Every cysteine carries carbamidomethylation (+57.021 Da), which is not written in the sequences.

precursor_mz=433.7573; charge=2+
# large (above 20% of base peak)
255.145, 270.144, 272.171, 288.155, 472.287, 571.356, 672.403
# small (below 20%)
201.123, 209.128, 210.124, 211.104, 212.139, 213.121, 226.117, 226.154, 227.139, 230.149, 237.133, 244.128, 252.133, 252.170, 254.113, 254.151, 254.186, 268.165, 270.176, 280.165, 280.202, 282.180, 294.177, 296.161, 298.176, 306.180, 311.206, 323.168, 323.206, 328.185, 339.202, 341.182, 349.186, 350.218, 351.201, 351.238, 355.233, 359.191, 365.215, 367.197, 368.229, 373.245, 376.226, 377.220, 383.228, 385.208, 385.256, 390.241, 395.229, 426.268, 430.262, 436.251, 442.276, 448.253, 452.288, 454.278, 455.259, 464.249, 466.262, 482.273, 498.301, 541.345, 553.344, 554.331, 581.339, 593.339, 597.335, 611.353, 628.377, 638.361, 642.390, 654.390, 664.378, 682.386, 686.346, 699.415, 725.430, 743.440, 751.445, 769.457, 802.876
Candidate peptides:
#1 SLSLPRPP (0.55)
Interpreted peaks: 201.123 is b2; 213.121 is y2; 270.144 is b3-H2O; 288.155 is b3; 376.226 is b7++; 383.228 is b4-H2O; 390.241 is y7++; 654.390 is b6; 751.445 is b7

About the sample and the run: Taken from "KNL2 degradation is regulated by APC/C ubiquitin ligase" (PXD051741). Sample from Arabidopsis thaliana. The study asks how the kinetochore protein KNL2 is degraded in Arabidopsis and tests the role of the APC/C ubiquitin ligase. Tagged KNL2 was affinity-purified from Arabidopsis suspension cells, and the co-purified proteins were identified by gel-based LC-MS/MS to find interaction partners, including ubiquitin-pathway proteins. The digesting enzyme was trypsin. MS instrument: maXis.